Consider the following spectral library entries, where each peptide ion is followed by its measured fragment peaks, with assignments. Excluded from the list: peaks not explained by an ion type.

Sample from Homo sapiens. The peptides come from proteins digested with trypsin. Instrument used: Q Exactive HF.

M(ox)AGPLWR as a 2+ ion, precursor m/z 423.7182
158.093 2 y1-NH3
175.119 23 y1
212.103 10 b3-CH4SO
276.101 10 b3
286.171 8 y4 2+
309.157 2 b4-CH4SO
391.718 4 p-CH4SO 2+
397.224 4 int(PLW)
474.282 10 y3
554.309 3 y4-NH3
571.335 100 y4
682.366 16 y6-NH3
699.392 3 y6
ID confidence: very likely, 85%

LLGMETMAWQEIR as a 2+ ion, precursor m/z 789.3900
101.071 6 Q immonium
102.055 4 E immonium
104.053 13 M immonium
143.118 14 int(LG-CO)
158.092 4 y1-NH3
159.091 7 W immonium
161.074 13 int(GM-CO)
171.112 6 int(LG)
175.119 37 y1
189.069 17 int(GM)
199.180 96 a2
227.175 30 b2
284.197 71 b3
288.203 29 y2
302.153 4 int(LGM)
315.145 4 int(WQ)
318.111 13 int(GME)
417.245 11 y3
419.158 4 int(GMET)
431.196 6 int(LGME)
528.278 4 y4-NH3
545.304 33 y4
731.384 62 y5
802.419 80 y6
933.461 54 y7
1034.509 85 y8
1145.541 7 y9-H2O
1163.551 74 y9
1294.581 13 y10
1333.595 5 y11-H2O
1351.613 100 y11
ID confidence: very likely, 90%